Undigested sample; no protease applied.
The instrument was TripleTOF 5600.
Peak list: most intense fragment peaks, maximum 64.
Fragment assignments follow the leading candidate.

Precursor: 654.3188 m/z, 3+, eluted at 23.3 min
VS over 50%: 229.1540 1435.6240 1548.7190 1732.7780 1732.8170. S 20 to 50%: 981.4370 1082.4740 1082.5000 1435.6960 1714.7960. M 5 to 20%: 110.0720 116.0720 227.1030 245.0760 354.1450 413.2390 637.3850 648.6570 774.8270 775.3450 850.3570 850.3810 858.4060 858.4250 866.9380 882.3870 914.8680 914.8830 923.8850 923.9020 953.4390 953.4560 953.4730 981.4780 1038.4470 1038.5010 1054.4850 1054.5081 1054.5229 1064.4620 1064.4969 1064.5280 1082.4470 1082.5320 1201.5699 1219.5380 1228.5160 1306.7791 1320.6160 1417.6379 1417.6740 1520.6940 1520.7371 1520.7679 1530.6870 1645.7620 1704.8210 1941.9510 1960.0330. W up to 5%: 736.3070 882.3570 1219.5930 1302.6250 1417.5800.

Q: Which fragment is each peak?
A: 110.0720 is imm(H) | 229.1540 is y2 | 413.2390 is y4 | 882.3870 is b8 | 953.4560 is a9 | 981.4370 is b9 | 1064.4969 is b10-H2O | 1082.5000 is b10 | 1219.5380 is b11 | 1320.6160 is b12 | 1417.6379 is b13-H2O | 1435.6240 is b13 | 1530.6870 is b14-H2O | 1548.7190 is b14 | 1645.7620 is b15 | 1714.7960 is b16-H2O | 1732.7780 is b16

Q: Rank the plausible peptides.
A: {"SGERFTCTVTHTDLPSPL": "99%"}

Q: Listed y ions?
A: y2 and y4.